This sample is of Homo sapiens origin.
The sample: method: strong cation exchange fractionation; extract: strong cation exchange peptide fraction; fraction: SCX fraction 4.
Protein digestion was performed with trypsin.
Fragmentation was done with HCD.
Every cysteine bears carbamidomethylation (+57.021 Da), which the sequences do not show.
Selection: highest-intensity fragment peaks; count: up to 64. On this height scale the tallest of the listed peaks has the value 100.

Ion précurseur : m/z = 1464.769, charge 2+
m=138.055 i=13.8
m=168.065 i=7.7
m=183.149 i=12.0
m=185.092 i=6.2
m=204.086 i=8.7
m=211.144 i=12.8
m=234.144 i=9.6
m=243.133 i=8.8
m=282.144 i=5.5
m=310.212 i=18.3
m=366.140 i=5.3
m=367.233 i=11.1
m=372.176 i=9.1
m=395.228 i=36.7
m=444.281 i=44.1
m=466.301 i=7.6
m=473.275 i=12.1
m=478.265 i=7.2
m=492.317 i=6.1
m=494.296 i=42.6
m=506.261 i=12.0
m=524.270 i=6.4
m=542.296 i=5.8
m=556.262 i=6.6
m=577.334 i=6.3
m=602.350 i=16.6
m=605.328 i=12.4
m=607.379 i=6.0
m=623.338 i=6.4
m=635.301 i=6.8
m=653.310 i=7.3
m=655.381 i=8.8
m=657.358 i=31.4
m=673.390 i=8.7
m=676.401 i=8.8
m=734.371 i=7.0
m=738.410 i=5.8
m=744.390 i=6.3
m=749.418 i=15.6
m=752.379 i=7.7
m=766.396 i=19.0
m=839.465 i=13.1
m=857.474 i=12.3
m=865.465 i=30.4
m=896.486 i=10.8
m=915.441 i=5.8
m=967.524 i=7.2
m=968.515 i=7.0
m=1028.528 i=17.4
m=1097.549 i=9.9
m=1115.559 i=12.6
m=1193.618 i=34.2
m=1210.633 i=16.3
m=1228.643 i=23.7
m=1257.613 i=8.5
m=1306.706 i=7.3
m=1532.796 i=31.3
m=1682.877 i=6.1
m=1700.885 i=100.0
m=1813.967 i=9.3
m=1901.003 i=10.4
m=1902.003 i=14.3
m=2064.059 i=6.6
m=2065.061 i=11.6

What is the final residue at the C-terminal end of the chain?
That is lysine (K).

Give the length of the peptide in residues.
27 residues in total.

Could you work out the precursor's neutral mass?
2927.523 Da [(m/z − 1.00728) × 2].

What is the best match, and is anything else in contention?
{"IEEPSPIVYSLPAPELPEAFFGTPISK": "99%"}

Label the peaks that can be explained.
1700.89 y16
444.28 y4
494.30 internal PSPIV
395.23 internal PSPI
1193.62 y11
657.36 internal PSPIVY
1532.80 y14
865.47 b8
1228.64 b11
766.40 b7
310.21 internal PIV
1028.53 b9
602.35 y6
1210.63 b11-H2O
749.42 y7
1902.00 y18 isotope
211.14 internal PI
1115.56 b10
605.33 internal PAPELP
473.28 internal PIVY
183.15 internal PI-CO
2065.06 y19 isotope
896.49 y8
1901.00 y18
1097.55 b10-H2O
234.14 y2
1813.97 y17
372.18 b3
243.13 b2
673.39 internal PIVYSL
653.31 b6
1306.71 y12
967.52 y9
635.30 b6-H2O
556.26 b5
2064.06 y19
185.09 internal PS
1682.88 y16-H2O
282.14 internal PSP

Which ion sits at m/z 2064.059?
Ion y19 is the peak at m/z 2064.059: the last 19 residues (YSLPAPELPEAFFGTPISK), charge 1+.

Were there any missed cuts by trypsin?
None were missed.